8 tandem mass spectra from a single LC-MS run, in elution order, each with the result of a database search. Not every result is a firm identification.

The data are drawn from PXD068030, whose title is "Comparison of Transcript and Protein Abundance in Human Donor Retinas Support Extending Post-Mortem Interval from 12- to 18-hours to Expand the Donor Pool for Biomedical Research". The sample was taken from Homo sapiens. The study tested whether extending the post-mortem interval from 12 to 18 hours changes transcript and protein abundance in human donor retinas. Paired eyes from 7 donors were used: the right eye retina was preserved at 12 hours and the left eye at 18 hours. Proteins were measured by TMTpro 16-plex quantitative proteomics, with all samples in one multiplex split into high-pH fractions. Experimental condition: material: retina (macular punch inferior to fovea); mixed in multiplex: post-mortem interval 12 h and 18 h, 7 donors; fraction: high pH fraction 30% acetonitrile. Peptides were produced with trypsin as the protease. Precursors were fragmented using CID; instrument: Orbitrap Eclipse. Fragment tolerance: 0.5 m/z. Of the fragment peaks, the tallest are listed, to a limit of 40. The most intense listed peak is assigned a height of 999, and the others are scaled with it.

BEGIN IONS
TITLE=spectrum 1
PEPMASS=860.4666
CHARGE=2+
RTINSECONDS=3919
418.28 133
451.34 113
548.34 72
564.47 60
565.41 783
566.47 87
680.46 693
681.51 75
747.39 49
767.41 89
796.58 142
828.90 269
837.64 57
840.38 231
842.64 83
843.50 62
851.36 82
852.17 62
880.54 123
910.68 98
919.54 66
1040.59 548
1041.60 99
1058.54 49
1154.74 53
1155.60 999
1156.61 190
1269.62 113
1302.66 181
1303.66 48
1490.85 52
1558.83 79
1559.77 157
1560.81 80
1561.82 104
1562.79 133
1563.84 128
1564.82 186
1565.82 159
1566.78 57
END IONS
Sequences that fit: {"[+304.2071]-LFDSIC[+57.0215]NN[+0.9840]K[+304.2071]": 0.85, "[+304.2071]-LFDSIC[+57.0215]N[+0.9840]NK[+304.2071]": 0.15}
Same sequence; the site is what is uncertain.
Bond coverage: 7 of 8
Assignments (best match): [(418.28, "b1"), (451.34, "y1"), (565.41, "b2"), (680.46, "y3 or b3"), (767.41, "b4"), (840.38, "y4"), (851.36, "precursor-H2O++"), (880.54, "b5"), (1040.59, "y6"), (1041.60, "y6 M+1"), (1154.74, "b7"), (1155.60, "y7"), (1156.61, "y7 M+1"), (1269.62, "b8"), (1302.66, "y8"), (1303.66, "y8 M+1")]

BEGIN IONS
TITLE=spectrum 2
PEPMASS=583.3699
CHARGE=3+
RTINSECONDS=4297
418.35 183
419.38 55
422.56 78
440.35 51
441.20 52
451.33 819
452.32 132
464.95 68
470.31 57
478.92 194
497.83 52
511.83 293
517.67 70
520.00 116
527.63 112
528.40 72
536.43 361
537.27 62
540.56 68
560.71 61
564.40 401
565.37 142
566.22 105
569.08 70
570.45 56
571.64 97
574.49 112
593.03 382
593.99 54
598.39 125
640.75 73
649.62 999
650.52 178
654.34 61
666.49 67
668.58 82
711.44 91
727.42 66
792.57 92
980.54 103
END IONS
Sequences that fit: {"[+304.2071]-IPN[+0.9840]RGIDLLK[+304.2071]": 0.75, "[+304.2071]-IPNR[+0.9840]GIDLLK[+304.2071]": 0.15}
Same sequence; the site is what is uncertain.
Organism: Homo sapiens
Assignments (best match): [(418.35, "b1"), (419.38, "b1 M+1"), (422.56, "b5++"), (451.33, "y1"), (452.32, "y1 M+1"), (478.92, "b6++"), (536.43, "b7++"), (564.40, "y2"), (565.37, "y2 M+1"), (593.03, "b8++"), (649.62, "b9++"), (792.57, "y4")]

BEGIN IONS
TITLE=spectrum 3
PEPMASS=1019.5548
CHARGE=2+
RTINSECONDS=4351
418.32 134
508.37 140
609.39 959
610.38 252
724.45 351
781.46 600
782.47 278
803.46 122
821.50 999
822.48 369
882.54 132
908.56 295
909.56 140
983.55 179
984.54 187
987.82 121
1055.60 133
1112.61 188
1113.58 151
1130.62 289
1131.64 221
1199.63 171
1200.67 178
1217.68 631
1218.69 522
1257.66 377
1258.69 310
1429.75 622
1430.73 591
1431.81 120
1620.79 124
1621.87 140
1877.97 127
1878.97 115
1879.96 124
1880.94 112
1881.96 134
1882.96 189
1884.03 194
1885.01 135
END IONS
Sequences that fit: {"[+304.2071]-LTFDTTFSPN[+0.9840]TGK[+304.2071]": 0.99}
Bond coverage: 9 of 12
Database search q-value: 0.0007
Organism: Homo sapiens
Assignments: [(418.32, "b1"), (508.37, "y2"), (609.39, "y3"), (610.38, "y3 M+1"), (724.45, "y4"), (781.46, "b4"), (782.47, "b4 M+1"), (803.46, "y5-H2O"), (821.50, "y5"), (822.48, "y5 M+1"), (882.54, "b5"), (908.56, "y6"), (909.56, "y6 M+1"), (983.55, "b6"), (1055.60, "y7"), (1112.61, "b7-H2O"), (1113.58, "b7-H2O M+1"), (1130.62, "b7"), (1131.64, "b7 M+1"), (1199.63, "b8-H2O"), (1200.67, "b8-NH3"), (1217.68, "b8"), (1218.69, "b8 M+1"), (1257.66, "y9"), (1258.69, "y9 M+1"), (1429.75, "b10"), (1430.73, "b10 M+1"), (1620.79, "y12"), (1621.87, "y12 M+1")]

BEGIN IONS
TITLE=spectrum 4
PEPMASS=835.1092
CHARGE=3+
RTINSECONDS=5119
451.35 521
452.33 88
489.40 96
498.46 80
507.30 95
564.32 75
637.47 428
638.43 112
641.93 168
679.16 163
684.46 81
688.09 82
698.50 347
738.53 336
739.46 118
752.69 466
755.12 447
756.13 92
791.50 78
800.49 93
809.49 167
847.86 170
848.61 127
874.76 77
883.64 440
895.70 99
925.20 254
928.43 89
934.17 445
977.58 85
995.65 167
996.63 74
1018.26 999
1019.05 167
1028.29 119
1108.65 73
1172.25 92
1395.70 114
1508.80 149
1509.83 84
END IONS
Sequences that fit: {"[+304.2071]-ASTPN[+0.9840]GYDNGIIWATWK[+304.2071]": 0.90}
Bond coverage: 8 of 16
Organism: Homo sapiens
Assignments: [(451.35, "y1"), (452.33, "y1 M+1"), (498.46, "y5++"), (564.32, "b3"), (637.47, "y2"), (638.43, "y2 M+1"), (641.93, "b10++"), (688.09, "y9-H2O++"), (698.50, "b11++"), (738.53, "y3"), (739.46, "y3 M+1"), (755.12, "b12++"), (791.50, "y4-H2O"), (809.49, "y4"), (847.86, "b13++"), (874.76, "b14-H2O++"), (883.64, "b14++"), (925.20, "b15-H2O++"), (934.17, "b15++"), (977.58, "y5-H2O"), (995.65, "y5"), (1018.26, "b16-H2O++"), (1108.65, "y6"), (1395.70, "b11"), (1508.80, "b12"), (1509.83, "b12 M+1")]

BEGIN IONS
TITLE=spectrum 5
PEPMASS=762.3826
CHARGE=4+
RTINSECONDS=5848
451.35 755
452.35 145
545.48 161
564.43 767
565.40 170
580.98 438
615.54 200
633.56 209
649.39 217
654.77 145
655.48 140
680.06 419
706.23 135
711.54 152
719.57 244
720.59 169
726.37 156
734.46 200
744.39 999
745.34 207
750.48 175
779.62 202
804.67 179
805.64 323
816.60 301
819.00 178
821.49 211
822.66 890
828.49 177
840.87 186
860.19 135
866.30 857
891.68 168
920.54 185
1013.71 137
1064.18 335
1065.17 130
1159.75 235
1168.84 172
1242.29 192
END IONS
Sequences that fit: {"[+304.2071]-VSC[+57.0215]LGVTDDGMAVATGSWDSFLK[+304.2071] and a sodium ion in place of a proton (+21.982 Da), position not fixed by the fragments": 0.40, "something unlisted": 0.60}
Assignments: [(451.35, "y1"), (452.35, "y1 M+1"), (564.43, "y2"), (565.40, "y2 M+1"), (633.56, "y8++ or b3-H2O"), (711.54, "y3"), (719.57, "y10++"), (804.67, "y12++"), (805.64, "b13++"), (821.49, "b5"), (840.87, "b14++"), (891.68, "b15++"), (920.54, "b6"), (1013.71, "y16++"), (1064.18, "y17++"), (1159.75, "b20-H2O++"), (1168.84, "b20++"), (1242.29, "b21++")]

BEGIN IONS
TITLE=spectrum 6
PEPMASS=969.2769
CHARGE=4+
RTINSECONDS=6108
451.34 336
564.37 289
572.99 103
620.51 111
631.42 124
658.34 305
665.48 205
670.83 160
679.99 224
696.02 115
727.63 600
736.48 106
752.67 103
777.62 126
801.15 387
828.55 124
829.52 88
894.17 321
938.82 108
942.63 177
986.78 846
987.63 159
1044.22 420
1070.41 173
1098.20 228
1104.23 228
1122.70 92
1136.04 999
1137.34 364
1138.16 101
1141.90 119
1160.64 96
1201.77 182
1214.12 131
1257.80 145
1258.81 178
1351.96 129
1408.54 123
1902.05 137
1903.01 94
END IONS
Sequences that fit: {"[+304.2071]-IVNPTLDSLTLEWDPPSHPN[+0.9840]GILTEYTLK[+304.2071] with an M+1 precursor": 0.90}
Bond coverage: 15 of 28
Organism: Homo sapiens
Assignments: [(451.34, "y1"), (564.37, "y2"), (572.99, "b8++"), (631.42, "b3"), (658.34, "y15+++"), (665.48, "y3"), (679.99, "b10++"), (736.48, "b11++"), (777.62, "y11++"), (801.15, "b12++ or y18+++"), (828.55, "y4"), (894.17, "b13++"), (942.63, "b6"), (986.78, "y15++"), (1044.22, "y16++"), (1137.34, "y17++"), (1160.64, "b18++"), (1201.77, "y18++"), (1257.80, "b9"), (1351.96, "b22++"), (1408.54, "b23++ or y22++"), (1902.05, "b14"), (1903.01, "b14 M+1")]

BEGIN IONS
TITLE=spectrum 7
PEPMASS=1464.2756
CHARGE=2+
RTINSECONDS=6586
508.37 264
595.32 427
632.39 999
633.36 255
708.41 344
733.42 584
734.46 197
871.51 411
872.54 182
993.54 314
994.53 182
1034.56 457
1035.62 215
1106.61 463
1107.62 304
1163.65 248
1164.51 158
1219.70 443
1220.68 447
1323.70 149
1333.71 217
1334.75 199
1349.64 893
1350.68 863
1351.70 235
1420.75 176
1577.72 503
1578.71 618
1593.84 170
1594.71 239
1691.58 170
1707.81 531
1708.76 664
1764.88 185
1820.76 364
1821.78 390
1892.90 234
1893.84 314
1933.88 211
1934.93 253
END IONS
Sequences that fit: {"[+304.2071]-VLDTPYLLNEDWEYYLSGK[+304.2071] with an M+1 precursor": 0.95}
Bond coverage: 13 of 18
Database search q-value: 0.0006
Organism: Homo sapiens
Assignments: [(508.37, "y2"), (595.32, "y3"), (632.39, "b3"), (633.36, "b3 M+1"), (708.41, "y4"), (733.42, "b4"), (734.46, "b4 M+1"), (871.51, "y5"), (872.54, "y5 M+1"), (993.54, "b6"), (994.53, "b6 M+1"), (1034.56, "y6"), (1035.62, "y6 M+1"), (1106.61, "b7"), (1107.62, "b7 M+1"), (1163.65, "y7"), (1164.51, "y7 M+1"), (1219.70, "b8"), (1333.71, "b9"), (1334.75, "b9 M+1"), (1349.64, "y8"), (1350.68, "y8 M+1"), (1577.72, "b11"), (1593.84, "y10"), (1707.81, "y11"), (1708.76, "y11 M+1"), (1820.76, "y12"), (1821.78, "y12 M+1"), (1892.90, "b13"), (1893.84, "b13 M+1"), (1933.88, "y13"), (1934.93, "y13 M+1")]

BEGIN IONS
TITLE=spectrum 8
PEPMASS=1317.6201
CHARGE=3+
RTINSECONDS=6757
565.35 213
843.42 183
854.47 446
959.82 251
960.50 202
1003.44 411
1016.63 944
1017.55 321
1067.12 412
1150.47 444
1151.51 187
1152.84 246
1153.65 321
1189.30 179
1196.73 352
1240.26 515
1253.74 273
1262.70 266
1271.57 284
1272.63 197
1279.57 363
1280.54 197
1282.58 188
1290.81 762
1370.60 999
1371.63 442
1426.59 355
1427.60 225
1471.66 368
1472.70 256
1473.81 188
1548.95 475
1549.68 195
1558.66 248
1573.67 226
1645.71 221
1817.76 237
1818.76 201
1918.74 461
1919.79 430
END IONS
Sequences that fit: {"[+304.2071]-YWTVGSDSAVTSSGDTPVDFFFEFC[+57.0215]DYNK[+304.2071] with an M+1 precursor": 0.90}
Bond coverage: 15 of 28
Organism: Homo sapiens
Assignments: [(565.35, "y2"), (843.42, "y4"), (854.47, "b4"), (959.82, "b16++"), (1003.44, "y5"), (1016.63, "y13++"), (1067.12, "y14++"), (1150.47, "y6"), (1151.51, "y6 M+1"), (1152.84, "y16++"), (1189.30, "b20++"), (1196.73, "y17++"), (1240.26, "y18++"), (1253.74, "b21-H2O++"), (1262.70, "b21++"), (1271.57, "b9"), (1272.63, "b9 M+1"), (1279.57, "y7"), (1280.54, "y7 M+1"), (1290.81, "y19++"), (1370.60, "b10"), (1371.63, "b10 M+1"), (1426.59, "y8"), (1427.60, "y8 M+1"), (1471.66, "b11"), (1472.70, "b11 M+1"), (1548.95, "y25++"), (1558.66, "b12"), (1573.67, "y9"), (1645.71, "b13"), (1817.76, "b15"), (1918.74, "b16"), (1919.79, "b16 M+1")]